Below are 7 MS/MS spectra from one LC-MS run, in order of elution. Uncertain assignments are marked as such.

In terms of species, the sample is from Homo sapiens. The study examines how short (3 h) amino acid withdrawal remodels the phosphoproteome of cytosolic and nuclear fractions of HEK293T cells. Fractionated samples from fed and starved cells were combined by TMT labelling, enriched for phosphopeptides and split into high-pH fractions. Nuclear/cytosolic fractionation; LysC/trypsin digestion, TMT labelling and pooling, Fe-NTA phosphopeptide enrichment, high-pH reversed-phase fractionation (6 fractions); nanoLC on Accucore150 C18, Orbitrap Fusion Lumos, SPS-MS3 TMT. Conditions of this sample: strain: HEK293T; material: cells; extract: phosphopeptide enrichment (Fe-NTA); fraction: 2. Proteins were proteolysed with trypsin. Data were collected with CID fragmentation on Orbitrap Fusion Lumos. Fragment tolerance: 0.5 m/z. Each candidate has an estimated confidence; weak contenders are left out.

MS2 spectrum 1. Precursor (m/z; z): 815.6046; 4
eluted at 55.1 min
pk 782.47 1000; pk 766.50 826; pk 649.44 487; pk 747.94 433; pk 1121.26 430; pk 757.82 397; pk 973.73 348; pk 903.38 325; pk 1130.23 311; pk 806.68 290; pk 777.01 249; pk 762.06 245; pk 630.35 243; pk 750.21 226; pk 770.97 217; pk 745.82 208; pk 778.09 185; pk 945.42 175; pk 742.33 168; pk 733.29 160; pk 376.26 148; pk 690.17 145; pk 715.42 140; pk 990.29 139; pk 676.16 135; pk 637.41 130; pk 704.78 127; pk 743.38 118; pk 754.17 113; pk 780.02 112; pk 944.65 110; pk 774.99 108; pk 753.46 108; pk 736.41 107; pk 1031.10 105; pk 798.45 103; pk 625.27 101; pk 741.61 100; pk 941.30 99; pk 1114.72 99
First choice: [TMT6plex]-TVMDGGLES[Phospho]DGPNM[Oxidation]TENGLEDESRPQR, strong, 85%
PTMs: a TMT 6/10/11-plex tag on the N-terminus, phosphorylation on S9 and oxidation on M14
Calculated mass: 3258.4009 Da
Assignments:
pk 782.47 1000 "unknown"; pk 766.50 826 "unknown"; pk 649.44 487 "y17^3"; pk 747.94 433 "unknown"; pk 1121.26 430 "unknown"; pk 757.82 397 "unknown"; pk 973.73 348 "y17^2"; pk 903.38 325 "b7"; pk 1130.23 311 "y20-98^2"; pk 806.68 290 "unknown"; pk 777.01 249 "unknown"; pk 762.06 245 "unknown"; pk 630.35 243 "y16^3"; pk 750.21 226 "unknown"; pk 770.97 217 "unknown"; pk 745.82 208 "unknown"; pk 778.09 185 "unknown"; pk 945.42 175 "y16^2"; pk 742.33 168 "unknown"; pk 733.29 160 "b5"; pk 376.26 148 "unknown"; pk 690.17 145 "unknown"; pk 715.42 140 "y12^2 or b5-18"; pk 990.29 139 "unknown"; pk 676.16 135 "b4"; pk 637.41 130 "unknown"; pk 704.78 127 "unknown"; pk 743.38 118 "unknown"; pk 754.17 113 "unknown"; pk 780.02 112 "unknown"; pk 944.65 110 "unknown"; pk 774.99 108 "unknown"; pk 753.46 108 "unknown"; pk 736.41 107 "unknown"; pk 1031.10 105 "y18^2"; pk 798.45 103 "unknown"; pk 625.27 101 "y5-18"; pk 741.61 100 "unknown"; pk 941.30 99 "unknown"; pk 1114.72 99 "y19^2"

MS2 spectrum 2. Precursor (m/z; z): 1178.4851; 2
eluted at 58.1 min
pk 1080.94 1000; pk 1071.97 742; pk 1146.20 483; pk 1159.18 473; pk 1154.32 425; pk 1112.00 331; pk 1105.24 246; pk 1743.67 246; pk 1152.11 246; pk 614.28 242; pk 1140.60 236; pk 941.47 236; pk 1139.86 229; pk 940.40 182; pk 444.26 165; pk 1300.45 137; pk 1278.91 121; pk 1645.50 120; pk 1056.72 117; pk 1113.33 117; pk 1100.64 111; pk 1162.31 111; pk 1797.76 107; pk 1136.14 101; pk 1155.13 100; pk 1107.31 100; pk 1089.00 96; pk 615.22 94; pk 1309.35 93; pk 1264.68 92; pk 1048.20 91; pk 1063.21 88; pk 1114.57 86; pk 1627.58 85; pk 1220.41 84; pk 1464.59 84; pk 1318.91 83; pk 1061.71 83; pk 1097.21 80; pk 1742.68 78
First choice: [TMT6plex]-VDGIPNDS[Phospho]SDS[Phospho]EMEDK[TMT6plex], weak, 55%; else [TMT6plex]-VDGIPNDSS[Phospho]DS[Phospho]EMEDK[TMT6plex], very weak, 30%; else [TMT6plex]-VDGIPNDS[Phospho]S[Phospho]DSEMEDK[TMT6plex], very weak, 5%
These differ only in where the modification sits.
Assignments for the leading candidate:
pk 1080.94 1000 "unknown"; pk 1071.97 742 "unknown"; pk 1146.20 483 "unknown"; pk 1159.18 473 "unknown"; pk 1154.32 425 "unknown"; pk 1112.00 331 "unknown"; pk 1105.24 246 "unknown"; pk 1743.67 246 "unknown"; pk 1152.11 246 "unknown"; pk 614.28 242 "b4"; pk 1140.60 236 "unknown"; pk 941.47 236 "unknown"; pk 1139.86 229 "unknown"; pk 940.40 182 "b7"; pk 444.26 165 "b2"; pk 1300.45 137 "unknown"; pk 1278.91 121 "unknown"; pk 1645.50 120 "y11"; pk 1056.72 117 "unknown"; pk 1113.33 117 "unknown"; pk 1100.64 111 "unknown"; pk 1162.31 111 "y7"; pk 1797.76 107 "unknown"; pk 1136.14 101 "unknown"; pk 1155.13 100 "unknown"; pk 1107.31 100 "b8"; pk 1089.00 96 "unknown"; pk 615.22 94 "b4+i"; pk 1309.35 93 "b10"; pk 1264.68 92 "unknown"; pk 1048.20 91 "unknown"; pk 1063.21 88 "unknown"; pk 1114.57 86 "unknown"; pk 1627.58 85 "unknown"; pk 1220.41 84 "unknown"; pk 1464.59 84 "unknown"; pk 1318.91 83 "unknown"; pk 1061.71 83 "unknown"; pk 1097.21 80 "unknown"; pk 1742.68 78 "y12"

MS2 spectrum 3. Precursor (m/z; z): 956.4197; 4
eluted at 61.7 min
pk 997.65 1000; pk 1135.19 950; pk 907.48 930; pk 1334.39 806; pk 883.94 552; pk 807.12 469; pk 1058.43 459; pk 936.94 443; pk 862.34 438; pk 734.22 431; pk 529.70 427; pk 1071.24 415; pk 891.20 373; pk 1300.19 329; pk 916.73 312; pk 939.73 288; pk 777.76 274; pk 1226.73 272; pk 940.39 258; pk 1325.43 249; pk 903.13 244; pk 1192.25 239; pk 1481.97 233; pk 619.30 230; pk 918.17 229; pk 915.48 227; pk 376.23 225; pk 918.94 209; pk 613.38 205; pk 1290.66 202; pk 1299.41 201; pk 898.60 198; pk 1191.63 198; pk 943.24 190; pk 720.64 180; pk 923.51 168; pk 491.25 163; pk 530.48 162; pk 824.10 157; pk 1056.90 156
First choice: [TMT6plex]-EGETQGVAFEHES[Phospho]PADFQNSQS[Phospho]PVQDQDK[TMT6plex], weak, 60%; else [TMT6plex]-EGET[Phospho]QGVAFEHESPADFQNSQS[Phospho]PVQDQDK[TMT6plex], very weak, 20%; else [TMT6plex]-EGETQGVAFEHES[Phospho]PADFQNS[Phospho]QSPVQDQDK[TMT6plex], very weak, 5%
These differ only in where the modification sits.
Assignments for the leading candidate:
pk 997.65 1000 "b16^2"; pk 1135.19 950 "b18^2"; pk 907.48 930 "unknown"; pk 1334.39 806 "b22-98^2"; pk 883.94 552 "unknown"; pk 807.12 469 "b13-98^2"; pk 1058.43 459 "y7"; pk 936.94 443 "unknown"; pk 862.34 438 "y5"; pk 734.22 431 "y4"; pk 529.70 427 "y7^2"; pk 1071.24 415 "b17^2"; pk 891.20 373 "b15-98^2"; pk 1300.19 329 "unknown"; pk 916.73 312 "unknown"; pk 939.73 288 "b15^2"; pk 777.76 274 "y11^2"; pk 1226.73 272 "unknown"; pk 940.39 258 "unknown"; pk 1325.43 249 "unknown"; pk 903.13 244 "unknown"; pk 1192.25 239 "b19^2"; pk 1481.97 233 "unknown"; pk 619.30 230 "y3"; pk 918.17 229 "unknown"; pk 915.48 227 "y13^2"; pk 376.23 225 "y1"; pk 918.94 209 "unknown"; pk 613.38 205 "y8^2"; pk 1290.66 202 "b21-18^2"; pk 1299.41 201 "b21^2"; pk 898.60 198 "unknown"; pk 1191.63 198 "unknown"; pk 943.24 190 "unknown"; pk 720.64 180 "y10^2"; pk 923.51 168 "unknown"; pk 491.25 163 "y2"; pk 530.48 162 "unknown"; pk 824.10 157 "unknown"; pk 1056.90 156 "y16^2"

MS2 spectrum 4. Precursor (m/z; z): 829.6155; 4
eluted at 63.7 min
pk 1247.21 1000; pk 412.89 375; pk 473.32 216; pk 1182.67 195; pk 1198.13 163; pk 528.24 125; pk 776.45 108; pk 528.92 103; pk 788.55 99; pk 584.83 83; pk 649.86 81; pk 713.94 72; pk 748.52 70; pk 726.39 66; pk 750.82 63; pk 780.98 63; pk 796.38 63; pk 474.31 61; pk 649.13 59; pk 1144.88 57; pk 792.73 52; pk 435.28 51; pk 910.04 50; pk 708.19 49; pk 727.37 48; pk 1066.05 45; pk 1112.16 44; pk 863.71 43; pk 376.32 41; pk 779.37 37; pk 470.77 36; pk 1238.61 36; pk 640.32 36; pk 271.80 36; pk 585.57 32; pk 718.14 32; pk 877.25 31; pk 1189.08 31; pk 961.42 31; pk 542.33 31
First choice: [TMT6plex]-TAHNSEADLEES[Phospho]FNEHELEPSS[Phospho]PK[TMT6plex], strong, 95%
PTMs: a TMT 6/10/11-plex tag on the N-terminus, phosphorylation on S12, phosphorylation on S22 and a TMT 6/10/11-plex tag on K24
Calculated mass: 3314.4423 Da
Assignments:
pk 1247.21 1000 "unknown"; pk 412.89 375 "y5^2"; pk 473.32 216 "y2"; pk 1182.67 195 "unknown"; pk 1198.13 163 "unknown"; pk 528.24 125 "b8^2"; pk 776.45 108 "unknown"; pk 528.92 103 "unknown"; pk 788.55 99 "unknown"; pk 584.83 83 "b9^2"; pk 649.86 81 "unknown"; pk 713.94 72 "b11^2"; pk 748.52 70 "b12-98^2"; pk 726.39 66 "y5-98"; pk 750.82 63 "unknown"; pk 780.98 63 "unknown"; pk 796.38 63 "unknown"; pk 474.31 61 "y2+i"; pk 649.13 59 "unknown"; pk 1144.88 57 "unknown"; pk 792.73 52 "unknown"; pk 435.28 51 "b6^2"; pk 910.04 50 "unknown"; pk 708.19 49 "unknown"; pk 727.37 48 "unknown"; pk 1066.05 45 "unknown"; pk 1112.16 44 "unknown"; pk 863.71 43 "unknown"; pk 376.32 41 "y1"; pk 779.37 37 "unknown"; pk 470.77 36 "b7^2"; pk 1238.61 36 "unknown"; pk 640.32 36 "y3"; pk 271.80 36 "y3-98^2"; pk 585.57 32 "unknown"; pk 718.14 32 "b17-98^3"; pk 877.25 31 "unknown"; pk 1189.08 31 "unknown"; pk 961.42 31 "unknown"; pk 542.33 31 "y3-98"

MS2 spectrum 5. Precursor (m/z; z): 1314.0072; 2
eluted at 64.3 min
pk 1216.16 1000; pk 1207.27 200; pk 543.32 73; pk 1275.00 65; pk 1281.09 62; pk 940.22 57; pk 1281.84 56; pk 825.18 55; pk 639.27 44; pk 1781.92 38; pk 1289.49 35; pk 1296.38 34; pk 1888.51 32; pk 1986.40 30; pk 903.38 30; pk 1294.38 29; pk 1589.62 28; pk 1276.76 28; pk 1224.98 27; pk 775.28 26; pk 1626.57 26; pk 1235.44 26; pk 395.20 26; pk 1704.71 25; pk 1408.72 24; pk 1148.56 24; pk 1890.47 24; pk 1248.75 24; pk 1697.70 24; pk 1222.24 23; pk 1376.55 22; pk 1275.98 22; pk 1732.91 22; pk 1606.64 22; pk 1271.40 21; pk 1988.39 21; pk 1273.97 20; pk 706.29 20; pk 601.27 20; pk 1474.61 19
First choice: [TMT6plex]-VVDYS[Phospho]QFQES[Phospho]DDADEDYGR, very strong, 99%
PTMs: a TMT 6/10/11-plex tag on the N-terminus, phosphorylation on S5 and phosphorylation on S10
Calculated mass: 2625.9989 Da
Assignments:
pk 1216.16 1000 "unknown"; pk 1207.27 200 "unknown"; pk 543.32 73 "b3"; pk 1275.00 65 "unknown"; pk 1281.09 62 "unknown"; pk 940.22 57 "y8"; pk 1281.84 56 "unknown"; pk 825.18 55 "unknown"; pk 639.27 44 "y5"; pk 1781.92 38 "unknown"; pk 1289.49 35 "unknown"; pk 1296.38 34 "unknown"; pk 1888.51 32 "unknown"; pk 1986.40 30 "unknown"; pk 903.38 30 "b6-98"; pk 1294.38 29 "unknown"; pk 1589.62 28 "b11-98"; pk 1276.76 28 "b8"; pk 1224.98 27 "unknown"; pk 775.28 26 "b5-98"; pk 1626.57 26 "y13"; pk 1235.44 26 "unknown"; pk 395.20 26 "y3"; pk 1704.71 25 "b12-98"; pk 1408.72 24 "unknown"; pk 1148.56 24 "b7"; pk 1890.47 24 "unknown"; pk 1248.75 24 "unknown"; pk 1697.70 24 "unknown"; pk 1222.24 23 "y10"; pk 1376.55 22 "unknown"; pk 1275.98 22 "unknown"; pk 1732.91 22 "unknown"; pk 1606.64 22 "unknown"; pk 1271.40 21 "unknown"; pk 1988.39 21 "unknown"; pk 1273.97 20 "unknown"; pk 706.29 20 "b4"; pk 601.27 20 "unknown"; pk 1474.61 19 "b10-98"

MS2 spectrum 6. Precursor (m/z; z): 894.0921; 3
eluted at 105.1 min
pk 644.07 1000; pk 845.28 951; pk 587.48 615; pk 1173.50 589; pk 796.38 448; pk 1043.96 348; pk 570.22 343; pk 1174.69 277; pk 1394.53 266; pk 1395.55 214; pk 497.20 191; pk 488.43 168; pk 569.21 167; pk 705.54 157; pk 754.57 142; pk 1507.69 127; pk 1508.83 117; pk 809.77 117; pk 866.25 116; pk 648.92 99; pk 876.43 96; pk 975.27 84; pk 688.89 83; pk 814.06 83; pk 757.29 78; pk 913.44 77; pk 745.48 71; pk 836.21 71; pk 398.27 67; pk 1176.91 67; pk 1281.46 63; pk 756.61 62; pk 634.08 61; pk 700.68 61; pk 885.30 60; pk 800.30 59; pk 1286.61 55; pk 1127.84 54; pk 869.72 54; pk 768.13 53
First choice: [Acetyl]-SAQS[Phospho]VEEDSILIIPTPDEEEK[TMT6plex], weak, 55%; else [Acetyl]-S[Phospho]AQSVEEDSILIIPTPDEEEK[TMT6plex], very weak, 25%; else [Acetyl]-SAQSVEEDS[Phospho]ILIIPTPDEEEK[TMT6plex], very weak, 10%
These differ only in where the modification sits.
Assignments for the leading candidate:
pk 644.07 1000 "y9^2"; pk 845.28 951 "unknown"; pk 587.48 615 "y8^2"; pk 1173.50 589 "y8"; pk 796.38 448 "unknown"; pk 1043.96 348 "y16^2"; pk 570.22 343 "unknown"; pk 1174.69 277 "y8+i"; pk 1394.53 266 "b12"; pk 1395.55 214 "b12+i"; pk 497.20 191 "b5-98"; pk 488.43 168 "y6^2"; pk 569.21 167 "unknown"; pk 705.54 157 "b13-98^2"; pk 754.57 142 "b13^2"; pk 1507.69 127 "b13"; pk 1508.83 117 "b13+i"; pk 809.77 117 "unknown"; pk 866.25 116 "unknown"; pk 648.92 99 "b12-98^2"; pk 876.43 96 "unknown"; pk 975.27 84 "y6"; pk 688.89 83 "b12-18^2"; pk 814.06 83 "unknown"; pk 757.29 78 "y11^2"; pk 913.44 77 "unknown"; pk 745.48 71 "unknown"; pk 836.21 71 "b7-17"; pk 398.27 67 "b4-98"; pk 1176.91 67 "y18^2"; pk 1281.46 63 "b11"; pk 756.61 62 "unknown"; pk 634.08 61 "y3"; pk 700.68 61 "y10^2"; pk 885.30 60 "unknown"; pk 800.30 59 "unknown"; pk 1286.61 55 "y9"; pk 1127.84 54 "y18-98^2"; pk 869.72 54 "unknown"; pk 768.13 53 "unknown"

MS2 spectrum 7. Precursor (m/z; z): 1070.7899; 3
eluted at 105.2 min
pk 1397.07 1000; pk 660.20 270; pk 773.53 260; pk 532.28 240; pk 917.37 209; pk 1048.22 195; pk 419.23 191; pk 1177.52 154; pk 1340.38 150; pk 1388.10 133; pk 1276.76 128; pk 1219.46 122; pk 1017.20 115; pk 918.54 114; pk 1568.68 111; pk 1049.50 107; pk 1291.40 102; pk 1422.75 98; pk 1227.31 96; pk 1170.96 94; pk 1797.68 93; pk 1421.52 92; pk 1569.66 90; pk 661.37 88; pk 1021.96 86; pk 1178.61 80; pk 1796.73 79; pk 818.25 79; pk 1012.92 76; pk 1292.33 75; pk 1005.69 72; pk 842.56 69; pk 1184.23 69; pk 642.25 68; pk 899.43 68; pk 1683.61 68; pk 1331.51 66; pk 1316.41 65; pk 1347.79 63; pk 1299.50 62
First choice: [TMT6plex]-LM[Oxidation]AEQVMEDEFDLDS[Phospho]DDELQIDER, very strong, 98%
PTMs: a TMT 6/10/11-plex tag on the N-terminus, oxidation on M2 and phosphorylation on S15
Calculated mass: 3209.3508 Da
Assignments:
pk 1397.07 1000 "b21^2"; pk 660.20 270 "y5"; pk 773.53 260 "y6"; pk 532.28 240 "y4"; pk 917.37 209 "b6"; pk 1048.22 195 "b7 or b16-98^2"; pk 419.23 191 "y3"; pk 1177.52 154 "b8"; pk 1340.38 150 "b20^2"; pk 1388.10 133 "unknown"; pk 1276.76 128 "y21-98^2"; pk 1219.46 122 "b18^2"; pk 1017.20 115 "y16^2 or y8"; pk 918.54 114 "b6+i"; pk 1568.68 111 "b11"; pk 1049.50 107 "unknown"; pk 1291.40 102 "b20-98^2"; pk 1422.75 98 "unknown"; pk 1227.31 96 "b19-98^2"; pk 1170.96 94 "b18-98^2"; pk 1797.68 93 "b13+i"; pk 1421.52 92 "b10"; pk 1569.66 90 "b11+i"; pk 661.37 88 "y5+i"; pk 1021.96 86 "unknown"; pk 1178.61 80 "b8+i"; pk 1796.73 79 "b13"; pk 818.25 79 "b5"; pk 1012.92 76 "unknown"; pk 1292.33 75 "unknown"; pk 1005.69 72 "unknown"; pk 842.56 69 "b12^2"; pk 1184.23 69 "unknown"; pk 642.25 68 "y5-18"; pk 899.43 68 "b6-18"; pk 1683.61 68 "b12"; pk 1331.51 66 "unknown"; pk 1316.41 65 "unknown"; pk 1347.79 63 "b21-98^2"; pk 1299.50 62 "y10"